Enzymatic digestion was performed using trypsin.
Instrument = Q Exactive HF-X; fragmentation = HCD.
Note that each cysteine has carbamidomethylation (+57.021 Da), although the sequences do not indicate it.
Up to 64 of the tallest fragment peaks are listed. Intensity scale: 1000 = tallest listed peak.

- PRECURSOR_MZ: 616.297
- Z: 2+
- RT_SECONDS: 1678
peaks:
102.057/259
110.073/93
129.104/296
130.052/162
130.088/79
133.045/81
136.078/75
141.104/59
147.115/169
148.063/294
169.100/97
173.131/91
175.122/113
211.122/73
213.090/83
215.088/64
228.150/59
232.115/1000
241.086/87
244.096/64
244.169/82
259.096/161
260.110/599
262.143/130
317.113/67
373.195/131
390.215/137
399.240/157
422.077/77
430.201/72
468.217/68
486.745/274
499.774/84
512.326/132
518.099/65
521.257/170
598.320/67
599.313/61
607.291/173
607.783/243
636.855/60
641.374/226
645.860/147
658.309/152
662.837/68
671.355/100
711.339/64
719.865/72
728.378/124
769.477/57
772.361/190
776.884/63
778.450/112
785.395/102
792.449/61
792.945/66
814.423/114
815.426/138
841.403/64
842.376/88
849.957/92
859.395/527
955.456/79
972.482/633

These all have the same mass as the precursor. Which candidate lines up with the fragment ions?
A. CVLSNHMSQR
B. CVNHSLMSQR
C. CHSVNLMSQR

(A)
Tally of matched b and y ions: 11 for A, 7 for B and 4 for C.

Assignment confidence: very strong, 99%
Interpreted peaks: 110.073 = Imm-H | 133.045 = a1 | 175.122 = y1 | 232.115 = a2 | 260.110 = b2 | 373.195 = b3 | 390.215 = y3 | 430.201 = y7++ | 486.745 = y8++ | 521.257 = y4 | 607.291 = parent-H2O++ | 607.783 = parent-NH3++ | 711.339 = b6 | 772.361 = y6 | 842.376 = b7 | 859.395 = y7 | 955.456 = y8-NH3 | 972.482 = y8